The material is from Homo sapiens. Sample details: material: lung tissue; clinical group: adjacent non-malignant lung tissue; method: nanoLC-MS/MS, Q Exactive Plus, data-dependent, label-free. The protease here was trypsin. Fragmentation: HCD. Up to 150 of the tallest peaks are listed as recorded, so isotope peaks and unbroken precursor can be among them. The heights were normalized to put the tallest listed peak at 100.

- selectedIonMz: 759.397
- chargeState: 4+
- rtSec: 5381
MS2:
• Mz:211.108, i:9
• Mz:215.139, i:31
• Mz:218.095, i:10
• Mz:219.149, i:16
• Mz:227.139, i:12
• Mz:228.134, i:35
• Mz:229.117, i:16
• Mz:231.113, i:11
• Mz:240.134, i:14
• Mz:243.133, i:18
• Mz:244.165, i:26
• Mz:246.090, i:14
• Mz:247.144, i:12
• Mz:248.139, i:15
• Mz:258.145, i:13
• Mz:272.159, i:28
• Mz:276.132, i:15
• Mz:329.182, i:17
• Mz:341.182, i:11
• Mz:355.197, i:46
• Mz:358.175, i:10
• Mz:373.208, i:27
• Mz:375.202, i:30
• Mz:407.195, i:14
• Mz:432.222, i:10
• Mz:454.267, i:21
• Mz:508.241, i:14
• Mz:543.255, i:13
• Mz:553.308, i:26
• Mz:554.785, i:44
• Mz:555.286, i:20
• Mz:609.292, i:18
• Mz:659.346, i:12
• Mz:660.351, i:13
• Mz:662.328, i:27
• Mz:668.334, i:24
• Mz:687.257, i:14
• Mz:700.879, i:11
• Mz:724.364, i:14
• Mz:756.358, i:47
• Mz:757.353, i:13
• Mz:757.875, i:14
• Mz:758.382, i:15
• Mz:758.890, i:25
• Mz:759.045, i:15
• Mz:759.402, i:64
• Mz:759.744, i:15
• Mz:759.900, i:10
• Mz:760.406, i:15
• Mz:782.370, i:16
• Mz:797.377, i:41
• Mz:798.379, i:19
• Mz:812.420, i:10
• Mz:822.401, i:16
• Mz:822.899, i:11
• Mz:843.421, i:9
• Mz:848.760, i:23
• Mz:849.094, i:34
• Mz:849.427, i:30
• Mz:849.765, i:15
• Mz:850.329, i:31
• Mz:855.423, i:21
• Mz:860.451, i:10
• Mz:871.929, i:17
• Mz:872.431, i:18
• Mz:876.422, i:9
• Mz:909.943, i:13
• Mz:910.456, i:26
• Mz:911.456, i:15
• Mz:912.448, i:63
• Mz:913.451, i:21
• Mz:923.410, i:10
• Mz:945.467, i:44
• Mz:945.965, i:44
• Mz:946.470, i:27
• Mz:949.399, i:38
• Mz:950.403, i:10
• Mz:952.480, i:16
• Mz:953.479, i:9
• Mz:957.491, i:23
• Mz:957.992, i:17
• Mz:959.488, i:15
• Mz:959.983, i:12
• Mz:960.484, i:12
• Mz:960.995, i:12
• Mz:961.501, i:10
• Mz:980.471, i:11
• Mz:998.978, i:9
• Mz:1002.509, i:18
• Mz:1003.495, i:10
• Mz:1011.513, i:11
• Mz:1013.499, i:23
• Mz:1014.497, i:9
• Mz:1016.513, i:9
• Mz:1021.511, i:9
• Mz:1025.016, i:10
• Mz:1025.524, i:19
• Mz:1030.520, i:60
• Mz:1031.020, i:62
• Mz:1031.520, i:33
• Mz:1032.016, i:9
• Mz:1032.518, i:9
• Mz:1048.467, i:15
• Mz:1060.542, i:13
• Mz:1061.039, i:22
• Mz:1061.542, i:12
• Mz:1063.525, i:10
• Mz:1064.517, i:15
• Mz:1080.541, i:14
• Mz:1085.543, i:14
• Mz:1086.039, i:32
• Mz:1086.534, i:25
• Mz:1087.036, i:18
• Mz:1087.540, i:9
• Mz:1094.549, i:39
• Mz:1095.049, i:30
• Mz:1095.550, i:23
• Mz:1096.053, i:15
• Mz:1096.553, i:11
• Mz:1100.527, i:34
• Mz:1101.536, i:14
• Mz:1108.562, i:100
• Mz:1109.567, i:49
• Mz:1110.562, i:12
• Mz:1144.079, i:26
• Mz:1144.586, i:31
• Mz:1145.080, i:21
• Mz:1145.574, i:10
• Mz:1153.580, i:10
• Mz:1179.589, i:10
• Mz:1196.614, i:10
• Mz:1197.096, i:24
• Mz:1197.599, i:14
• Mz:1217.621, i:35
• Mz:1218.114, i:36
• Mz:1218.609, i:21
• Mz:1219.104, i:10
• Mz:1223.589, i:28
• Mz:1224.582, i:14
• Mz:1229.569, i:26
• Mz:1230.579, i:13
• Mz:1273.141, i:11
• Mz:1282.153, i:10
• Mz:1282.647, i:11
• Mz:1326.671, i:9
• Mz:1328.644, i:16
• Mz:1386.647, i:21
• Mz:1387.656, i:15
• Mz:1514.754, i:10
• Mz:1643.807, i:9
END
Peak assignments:
internal VE-H2O 211.108
internal LT 215.139
internal FV-CO 219.149
internal VQ 228.134
internal VE 229.117
internal EK-H2O 240.134
internal IE 243.133
a3 244.165
internal FV 247.144
internal QF-CO 248.139
internal EK 258.145
b3 272.159
internal QF 276.132
internal TVQ 329.182
b4-H2O 355.197
b4 373.208
internal VQF 375.202
internal KYD 407.195
internal FVQG 432.222
b5-H2O 454.267
y4 553.308
y9++ 554.785
y9++ isotope 555.286
y5 668.334
y6 797.377
y6 isotope 798.379
y13++ 822.401
y13++ isotope 822.899
y14++ 871.929
y14++ isotope 872.431
y7 910.456
y7 isotope 911.456
y15++ 945.467
y15++ isotope 945.965
y15++ 2nd isotope 946.470
b9-NH3 957.491
y8 1011.513
y17-H2O++ 1021.511
y17++ 1030.520
y17++ isotope 1031.020
y17++ 2nd isotope 1031.520
y17++ 3rd isotope 1032.016
y18-H2O++ 1085.543
y18-NH3++ 1086.039
y18-NH3++ isotope 1086.534
y18-NH3++ 2nd isotope 1087.036
y18-NH3++ 3rd isotope 1087.540
y18++ 1094.549
y18++ isotope 1095.049
y18++ 2nd isotope 1095.550
y18++ 3rd isotope 1096.053
y9 1108.562
y9 isotope 1109.567
y9 2nd isotope 1110.562
y19++ 1144.079
y19++ isotope 1144.586
y19++ 2nd isotope 1145.080
y19++ 3rd isotope 1145.574
y20++ 1217.621
y20++ isotope 1218.114
y20++ 2nd isotope 1218.609
y20++ 3rd isotope 1219.104
y10 1223.589
y10 isotope 1224.582
y21-NH3++ 1273.141
y11 1386.647
y11 isotope 1387.656
y12 1514.754
y13 1643.807
Rank 1: SALTVQFVQGIFVEKYDPTIEDSYRK picked at isotope +1 - highly likely
Theoretical neutral mass: 3032.5495 Da
Bond coverage: 18 of 25
Neutral mass: 3033.559 Da (M+1 peak)
Residues whose order the peaks leave open: S1-L3, V5-Q6, G10-I11, S23-K26